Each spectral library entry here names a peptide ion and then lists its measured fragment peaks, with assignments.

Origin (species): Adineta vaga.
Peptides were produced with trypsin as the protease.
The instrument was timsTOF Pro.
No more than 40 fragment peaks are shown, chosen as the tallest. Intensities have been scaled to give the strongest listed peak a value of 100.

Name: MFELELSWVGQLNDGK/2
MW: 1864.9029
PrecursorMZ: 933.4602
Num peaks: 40
279.1169 57 b2
300.1576 12
381.1805 16
408.1606 41 b3
410.1541 13
433.2028 33 y4
468.2581 13
503.2798 16
522.2496 12
546.2841 13
546.2968 19
553.3990 15
585.2715 22
644.2928 16
650.2888 54 b5
662.3028 19
673.3480 16 y12++
687.3585 13
690.2724 17
693.2877 14
703.3515 45
731.3480 16
731.3720 100 y7
763.3745 12 b6
764.3813 13
783.0497 16
796.8858 18
813.3345 40
830.4413 61 y8
831.4316 22
848.4073 12
874.8868 13
925.4422 24
926.4132 15
935.4581 18
1017.5267 24
1103.5525 40 y10
1104.5491 49 y10 iso1
1217.6262 17
1290.6523 26
P(correct): 99%

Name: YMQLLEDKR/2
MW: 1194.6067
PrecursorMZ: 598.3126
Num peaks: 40
219.1118 14
267.1165 24 a2
278.1169 9
295.1165 7 b2
303.2126 35 y2
335.1335 17
385.2065 6
403.2000 14
418.2427 12 y3
423.1745 25 b3
438.2721 8
442.7546 23
443.2475 6
451.2687 8
451.7602 9
484.7680 5
491.2343 5
499.2661 10
514.2410 5
516.7785 22 y8++
518.2959 10
536.2559 15 b4
537.3392 14
547.2857 46 y4
548.2803 14
591.3165 17
652.3671 23
660.3682 100 y5
751.4327 23
773.4521 86 y6
864.5245 11
883.4940 9 y7-H2O
884.4877 36 y7-NH3
901.4706 13
901.5102 91 y7
921.5393 29
967.4901 5
1018.5634 5
1032.5527 26 y8
1035.5826 20
P(correct): 99%